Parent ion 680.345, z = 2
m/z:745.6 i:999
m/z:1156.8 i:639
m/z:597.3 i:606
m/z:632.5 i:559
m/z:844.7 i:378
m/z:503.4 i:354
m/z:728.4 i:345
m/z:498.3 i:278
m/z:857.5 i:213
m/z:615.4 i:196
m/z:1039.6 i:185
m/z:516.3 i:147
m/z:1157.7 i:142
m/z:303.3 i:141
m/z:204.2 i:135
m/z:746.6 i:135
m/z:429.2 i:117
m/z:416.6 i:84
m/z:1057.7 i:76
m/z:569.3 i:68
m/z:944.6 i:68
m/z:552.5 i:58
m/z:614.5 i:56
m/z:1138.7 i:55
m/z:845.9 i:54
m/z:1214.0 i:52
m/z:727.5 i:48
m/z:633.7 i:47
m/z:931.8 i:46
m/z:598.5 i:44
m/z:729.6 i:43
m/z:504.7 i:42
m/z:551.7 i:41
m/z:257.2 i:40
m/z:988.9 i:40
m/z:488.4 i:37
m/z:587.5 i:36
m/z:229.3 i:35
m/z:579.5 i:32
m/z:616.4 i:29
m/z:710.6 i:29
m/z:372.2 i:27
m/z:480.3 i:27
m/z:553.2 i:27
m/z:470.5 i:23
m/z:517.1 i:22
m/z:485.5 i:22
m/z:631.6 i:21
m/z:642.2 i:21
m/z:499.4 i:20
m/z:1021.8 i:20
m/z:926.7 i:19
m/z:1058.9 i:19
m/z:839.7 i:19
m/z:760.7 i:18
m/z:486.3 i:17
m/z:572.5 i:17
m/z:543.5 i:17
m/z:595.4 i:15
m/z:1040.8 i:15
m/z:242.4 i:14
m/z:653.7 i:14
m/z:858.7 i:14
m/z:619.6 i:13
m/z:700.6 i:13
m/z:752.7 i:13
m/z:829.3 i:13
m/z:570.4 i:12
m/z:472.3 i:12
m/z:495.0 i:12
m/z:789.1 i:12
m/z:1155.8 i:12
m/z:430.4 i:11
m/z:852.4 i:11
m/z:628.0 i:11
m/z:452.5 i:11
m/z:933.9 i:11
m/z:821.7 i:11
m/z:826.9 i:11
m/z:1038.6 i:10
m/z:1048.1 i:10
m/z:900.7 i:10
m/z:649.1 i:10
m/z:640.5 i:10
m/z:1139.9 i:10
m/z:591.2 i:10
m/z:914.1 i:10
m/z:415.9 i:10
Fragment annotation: y2 (204.2) | y3 (303.3) | y4 (416.6) | y5 (503.4) | y6 (632.5) | y7 (745.6) | y8 (844.7) | y9 (931.8) | y11(2+) (552.5) | b2 (257.2) | b3 (372.2) | b4 (429.2) | b5 (516.3) | b6 (615.4) | b7 (728.4) | b8 (857.5) | b9 (944.6) | b10 (1057.7) | b11 (1156.8) | y5-H2O (485.5) | y6-H2O (614.5) | b5-H2O (498.3) | b6-H2O (597.3) | b7-H2O (710.6) | b10-H2O (1039.6) | b11-H2O (1138.7) | a2 (229.3) | a5 (488.4) | a6 (587.5) | b5-H2O isotope (499.4) | b5 isotope (517.1) | b6-H2O isotope (598.5) | b6 isotope (616.4) | y6 isotope (633.7) | b7 isotope (729.6) | y7 isotope (746.6) | y8 isotope (845.9) | b8 isotope (858.7) | b10-H2O isotope (1040.8) | b11-H2O isotope (1139.9) | b11 isotope (1157.7)
Possible sequences:
1) C(+39.99)LDGSVIESLVGK, 0.75
Measured neutral mass: 1358.675 Da

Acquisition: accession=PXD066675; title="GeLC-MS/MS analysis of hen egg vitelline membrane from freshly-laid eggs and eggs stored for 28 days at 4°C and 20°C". Species: Gallus gallus. Sample details: strain: Lohmann Tradition laying hens; material: egg vitelline membrane; time: 0 days (freshly laid); treatment: none (freshly laid). The proteins underwent trypsin digestion. Data acquired on LTQ Orbitrap Velos. Low-resolution MS/MS; allow 0.5 m/z on fragment masses.